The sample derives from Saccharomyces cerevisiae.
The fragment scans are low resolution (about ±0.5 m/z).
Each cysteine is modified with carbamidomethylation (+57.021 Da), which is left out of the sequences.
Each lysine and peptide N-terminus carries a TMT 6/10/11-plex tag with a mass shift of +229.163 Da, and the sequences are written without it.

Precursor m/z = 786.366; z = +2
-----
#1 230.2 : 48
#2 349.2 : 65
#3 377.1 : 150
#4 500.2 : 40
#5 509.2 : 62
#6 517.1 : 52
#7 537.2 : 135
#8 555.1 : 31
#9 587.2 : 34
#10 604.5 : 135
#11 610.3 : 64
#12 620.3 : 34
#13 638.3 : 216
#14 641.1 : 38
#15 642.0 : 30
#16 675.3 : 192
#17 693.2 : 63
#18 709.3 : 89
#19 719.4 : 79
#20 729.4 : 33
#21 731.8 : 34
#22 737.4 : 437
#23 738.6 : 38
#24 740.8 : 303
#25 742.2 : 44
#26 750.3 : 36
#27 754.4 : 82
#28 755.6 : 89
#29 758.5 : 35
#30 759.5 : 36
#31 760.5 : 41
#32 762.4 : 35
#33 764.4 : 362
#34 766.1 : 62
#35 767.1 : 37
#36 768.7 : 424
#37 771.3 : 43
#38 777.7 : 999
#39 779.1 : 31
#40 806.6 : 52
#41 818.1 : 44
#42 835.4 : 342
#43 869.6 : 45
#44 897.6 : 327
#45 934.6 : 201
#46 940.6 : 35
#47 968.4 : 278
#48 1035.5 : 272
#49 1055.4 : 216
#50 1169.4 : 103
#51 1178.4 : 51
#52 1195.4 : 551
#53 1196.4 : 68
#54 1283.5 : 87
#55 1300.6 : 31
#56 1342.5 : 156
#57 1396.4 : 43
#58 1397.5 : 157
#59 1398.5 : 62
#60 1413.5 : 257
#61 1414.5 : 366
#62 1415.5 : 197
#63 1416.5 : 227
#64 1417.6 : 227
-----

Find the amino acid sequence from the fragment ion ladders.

At charge 2+, a precursor m/z of 786.366 gives a neutral mass of 1570.717 Da.

y series, reading in from the C-terminus, initial value water plus a proton (19.018):
y 517.1: +498.1 = a gap (residues unknown)
y 675.3: +158.2 = perhaps A + S, or G + T (order unknown)
y 835.4: +160.1 = C(+57.02)
y 934.6: +99.2 = V
y 1035.5: +100.9 = T
y 1195.4: +159.9 = C(+57.02)
Remainder from the last y ion to MH+: 376.3 = F with the terminal +229.16

b series, read from the N-terminus, beginning at a proton (1.007):
b1 377.1: +376.1 = F with the terminal +229.16
b2 537.2: +160.1 = C(+57.02)
b3 638.3: +101.1 = T
b4 737.4: +99.1 = V
b6 968.4: +231.0 = perhaps A + C(+57.02) (order unknown)
b7 1055.4: +87.0 = S
b8 1169.4: +114.0 = N
b9 1283.5: +114.1 = N
b10 1397.5: +114.0 = N
Going from the last b ion to the whole peptide (MH+ minus water): 156.2 = R

From b 968.4, y 675.3 and the neutral mass: 71.0 = A

FCTVCASNNNR, calculated mass 1570.718 Da, is the peptide that was matched.

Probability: 99%
Fragment ions: 349.2 a1, 377.1 b1, 500.2 y4-NH3, 517.1 y4, 537.2 b2, 587.2 y5-NH3, 610.3 a3, 620.3 b3-H2O, 638.3 b3, 675.3 y6, 709.3 a4, 719.4 b4-H2O, 737.4 b4, 777.7 p-H2O++, 835.4 y7, 934.6 y8, 968.4 b6, 1035.5 y9, 1055.4 b7, 1169.4 b8, 1178.4 y10-NH3, 1195.4 y10, 1196.4 y10 13C, 1283.5 b9, 1397.5 b10, 1398.5 b10 13C